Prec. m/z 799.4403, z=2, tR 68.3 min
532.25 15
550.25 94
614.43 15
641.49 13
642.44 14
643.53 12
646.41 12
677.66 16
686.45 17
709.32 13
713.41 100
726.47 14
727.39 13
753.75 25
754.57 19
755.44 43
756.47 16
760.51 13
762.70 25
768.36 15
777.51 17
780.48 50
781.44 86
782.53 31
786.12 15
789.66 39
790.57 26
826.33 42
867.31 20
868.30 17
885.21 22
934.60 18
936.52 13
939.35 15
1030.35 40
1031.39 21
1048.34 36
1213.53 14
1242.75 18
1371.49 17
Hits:
- LIGTNC[Carbamidomethyl]IIYPVNSK[Label:13C(6)] - fairly confident, 90%
Error: +1.2 ppm; Matched intensity: 41%; Bond coverage: 6 of 13; Protein: (E3-independent) E2 ubiquitin-conjugating enzyme UBE2O (Ube2o, Q6ZPJ3); Location: 172-185; Order not shown by the fragments: G3-T4, N5-C6, P10-K14
What each peak is:
532.25 15 y5-H2O
550.25 94 y5
614.43 15 ?
641.49 13 ?
642.44 14 ?
643.53 12 ?
646.41 12 ?
677.66 16 ?
686.45 17 y12++
709.32 13 ?
713.41 100 y6
726.47 14 ?
727.39 13 ?
753.75 25 ?
754.57 19 ?
755.44 43 ?
756.47 16 ?
760.51 13 ?
762.70 25 ?
768.36 15 ?
777.51 17 ?
780.48 50 ?
781.44 86 ?
782.53 31 ?
786.12 15 ?
789.66 39 ?
790.57 26 ?
826.33 42 y7
867.31 20 b8-H2O
868.30 17 ?
885.21 22 b8
934.60 18 ?
936.52 13 ?
939.35 15 y8
1030.35 40 b9-H2O
1031.39 21 ?
1048.34 36 b9
1213.53 14 y10
1242.75 18 ?
1371.49 17 y12

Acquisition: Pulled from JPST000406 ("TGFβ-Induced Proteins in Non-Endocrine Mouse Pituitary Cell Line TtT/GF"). Sample organism: Mus musculus. The peptides come from proteins digested with trypsin. The experiment used LTQ Orbitrap as its mass spectrometer. Fragments were measured at unit resolution, so match them within 0.5 m/z.